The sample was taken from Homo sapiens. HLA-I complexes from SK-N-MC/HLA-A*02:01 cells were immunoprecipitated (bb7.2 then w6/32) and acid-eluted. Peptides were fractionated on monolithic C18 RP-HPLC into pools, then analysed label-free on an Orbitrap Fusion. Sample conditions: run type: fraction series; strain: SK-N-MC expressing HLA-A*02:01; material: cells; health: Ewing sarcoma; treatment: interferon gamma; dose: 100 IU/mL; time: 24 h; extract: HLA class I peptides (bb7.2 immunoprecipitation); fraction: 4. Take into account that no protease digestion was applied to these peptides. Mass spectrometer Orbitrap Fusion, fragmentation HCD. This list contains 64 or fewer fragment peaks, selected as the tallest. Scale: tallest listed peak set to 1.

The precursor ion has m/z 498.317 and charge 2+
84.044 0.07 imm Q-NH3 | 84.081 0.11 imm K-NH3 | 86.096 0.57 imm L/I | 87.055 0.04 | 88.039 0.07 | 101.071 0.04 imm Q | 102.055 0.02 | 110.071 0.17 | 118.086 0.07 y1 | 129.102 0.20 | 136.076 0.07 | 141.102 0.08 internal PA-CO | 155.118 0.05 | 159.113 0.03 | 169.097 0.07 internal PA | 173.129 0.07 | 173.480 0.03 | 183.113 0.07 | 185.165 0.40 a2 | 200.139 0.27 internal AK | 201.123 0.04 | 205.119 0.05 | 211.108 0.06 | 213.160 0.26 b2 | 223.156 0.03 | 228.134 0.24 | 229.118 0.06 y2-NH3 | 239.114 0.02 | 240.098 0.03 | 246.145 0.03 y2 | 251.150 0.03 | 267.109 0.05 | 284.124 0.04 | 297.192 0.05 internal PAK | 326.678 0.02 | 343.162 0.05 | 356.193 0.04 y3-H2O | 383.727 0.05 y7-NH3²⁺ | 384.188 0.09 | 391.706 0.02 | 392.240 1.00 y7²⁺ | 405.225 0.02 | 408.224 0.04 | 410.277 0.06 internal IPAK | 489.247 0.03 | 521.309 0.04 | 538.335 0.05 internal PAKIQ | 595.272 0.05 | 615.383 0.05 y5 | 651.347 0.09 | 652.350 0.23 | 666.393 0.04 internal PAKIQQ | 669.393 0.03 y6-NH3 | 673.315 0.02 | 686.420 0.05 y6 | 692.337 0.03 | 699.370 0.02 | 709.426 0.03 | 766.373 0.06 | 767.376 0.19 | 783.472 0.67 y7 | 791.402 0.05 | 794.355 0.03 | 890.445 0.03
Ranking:
- VIPAKIQQV (confident)
Mods: none
Formula: C46H82N12O12
Share of listed intensity explained: 62%
Bond coverage: 5 of 8
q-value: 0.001
Protein match: Cytoplasmic dynein 2 heavy chain 1 (DYNC2H1, Q8NCM8)
Location: 595-603
Neutral mass: 994.619 Da
Stretches of unproven order: V1-I2, K5-Q7
Probably mixed in: NLDPAVHEV/2 at m/z 497.25, with b2 228.134 | b3 343.162 | y3 384.188 | y6 651.347 | y7 766.373